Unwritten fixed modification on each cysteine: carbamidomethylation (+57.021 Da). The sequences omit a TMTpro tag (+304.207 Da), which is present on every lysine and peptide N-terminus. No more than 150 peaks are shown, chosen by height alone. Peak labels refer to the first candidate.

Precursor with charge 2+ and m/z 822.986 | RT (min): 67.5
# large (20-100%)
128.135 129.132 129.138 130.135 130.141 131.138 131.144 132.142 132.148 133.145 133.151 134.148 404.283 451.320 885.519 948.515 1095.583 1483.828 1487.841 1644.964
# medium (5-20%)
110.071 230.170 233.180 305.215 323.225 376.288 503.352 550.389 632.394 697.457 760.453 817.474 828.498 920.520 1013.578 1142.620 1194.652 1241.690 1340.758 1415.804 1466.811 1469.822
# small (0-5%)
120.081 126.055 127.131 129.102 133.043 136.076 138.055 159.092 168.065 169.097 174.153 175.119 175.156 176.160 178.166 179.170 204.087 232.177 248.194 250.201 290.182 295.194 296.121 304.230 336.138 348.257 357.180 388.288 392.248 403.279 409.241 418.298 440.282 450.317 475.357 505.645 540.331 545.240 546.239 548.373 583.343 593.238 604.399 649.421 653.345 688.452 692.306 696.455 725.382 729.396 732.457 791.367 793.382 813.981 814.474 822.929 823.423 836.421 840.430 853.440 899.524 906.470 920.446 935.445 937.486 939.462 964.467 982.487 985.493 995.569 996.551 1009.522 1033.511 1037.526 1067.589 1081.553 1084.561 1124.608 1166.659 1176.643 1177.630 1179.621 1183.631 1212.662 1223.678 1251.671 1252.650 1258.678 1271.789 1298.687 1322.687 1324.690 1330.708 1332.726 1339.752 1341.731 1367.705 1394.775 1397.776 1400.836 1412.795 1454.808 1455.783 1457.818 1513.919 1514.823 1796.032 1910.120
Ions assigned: 451.320 is y1; 550.389 is y2; 697.457 is y3; 828.498 is y4; 885.519 is y5; 1013.578 is y6; 1142.620 is y7; 1241.690 is y8; 404.283 is b1; 503.352 is b2; 632.394 is b3; 760.453 is b4; 817.474 is b5; 948.515 is b6; 1095.583 is b7; 1194.652 is b8; 996.551 is y6-NH3; 1124.608 is y7-H2O; 1223.678 is y8-H2O; 1176.643 is b8-H2O; 1177.630 is b8-NH3; 376.288 is a1; 475.357 is a2; 604.399 is a3; 732.457 is a4; 920.520 is a6; 1067.589 is a7; 1166.659 is a8; 813.981 is p-H2O^2+; 814.474 is p-NH3^2+; 1644.964 is p; 336.138 is int GMF; 120.081 is imm F; 305.215 is intact tag; 127.131 is reporter ion; 128.135 is reporter ion; 129.132 is reporter ion; 129.138 is reporter ion; 130.135 is reporter ion; 130.141 is reporter ion; 131.138 is reporter ion; 131.144 is reporter ion; 132.142 is reporter ion; 132.148 is reporter ion; 133.145 is reporter ion; 133.151 is reporter ion; 134.148 is reporter ion
Call: VVEQGMFVK
Estimated confidence: confident, 99%
PTMs: only the fixed ones | Chemical formula: C63[13C]14H127N13[15N]4O19S | Intensity explained: 81% | Cleavages seen: 8 of 8 | Protein match: Ubiquitin carboxyl-terminal hydrolase 15 (Usp15, Q9R085) | Organism: Rattus norvegicus

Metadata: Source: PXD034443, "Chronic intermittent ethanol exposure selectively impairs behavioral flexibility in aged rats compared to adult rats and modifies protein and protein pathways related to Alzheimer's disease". The sample was obtained from Rattus norvegicus. Sample conditions: material: hippocampus; time: aged (70 weeks old at start); tmt mix: ethanol gavage and water gavage rats; fraction: 9. enzyme=trypsin. Measurements were performed with Q Exactive HF as the instrument.